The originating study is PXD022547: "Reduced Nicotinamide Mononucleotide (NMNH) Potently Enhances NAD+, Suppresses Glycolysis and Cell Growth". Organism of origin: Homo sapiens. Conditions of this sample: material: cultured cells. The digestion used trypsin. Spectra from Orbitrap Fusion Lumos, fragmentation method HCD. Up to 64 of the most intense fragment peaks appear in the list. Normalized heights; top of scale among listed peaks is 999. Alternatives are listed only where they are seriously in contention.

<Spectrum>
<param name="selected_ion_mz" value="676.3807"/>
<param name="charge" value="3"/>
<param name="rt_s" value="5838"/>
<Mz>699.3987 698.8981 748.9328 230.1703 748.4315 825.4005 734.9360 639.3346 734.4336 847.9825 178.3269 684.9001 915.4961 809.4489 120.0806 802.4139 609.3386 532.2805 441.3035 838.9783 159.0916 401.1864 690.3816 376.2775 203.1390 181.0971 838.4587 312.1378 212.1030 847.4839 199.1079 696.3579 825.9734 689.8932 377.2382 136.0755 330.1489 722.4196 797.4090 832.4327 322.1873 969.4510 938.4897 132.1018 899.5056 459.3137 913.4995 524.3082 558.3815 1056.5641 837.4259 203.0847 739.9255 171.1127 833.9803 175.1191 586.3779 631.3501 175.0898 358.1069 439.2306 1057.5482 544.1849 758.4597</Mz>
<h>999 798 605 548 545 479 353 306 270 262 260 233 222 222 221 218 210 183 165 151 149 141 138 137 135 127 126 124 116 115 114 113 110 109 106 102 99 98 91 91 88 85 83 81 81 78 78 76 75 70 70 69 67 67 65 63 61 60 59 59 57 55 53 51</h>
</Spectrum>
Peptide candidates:
1) (tmt)-FFDGELTK(tmt)VPTMAL (firm)
Calculated mass: 2026.1215 Da | Backbone bonds with an ion: 11 of 13 | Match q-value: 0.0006 | Protein match: Glucosamine-6-phosphate deaminase 1 (GNPDA1, P46926) | Position in protein: 173-186 | Observed mass: 2026.120 Da | Residues the ladder does not order: T7-K8, P10-T11
Peak labels: 699.3987 -> b8++ isotope, 698.8981 -> b8++, 748.9328 -> b9++ isotope, 230.1703 -> tag ion, 748.4315 -> b9++, 825.4005 -> b5, 639.3346 -> b3, 120.0806 -> imm F, 532.2805 -> y5, 401.1864 -> PTMA internal, 690.3816 -> b8-NH3++, 203.1390 -> y2, 312.1378 -> PTM-H2O internal, 847.4839 -> b11++, 696.3579 -> b4, 689.8932 -> b8-H2O++, 377.2382 -> b1, 330.1489 -> PTM internal, 797.4090 -> a5, 938.4897 -> b6, 132.1018 -> y1, 524.3082 -> b2, 558.3815 -> TK(tmt)V internal, 739.9255 -> b9-NH3++, 631.3501 -> y6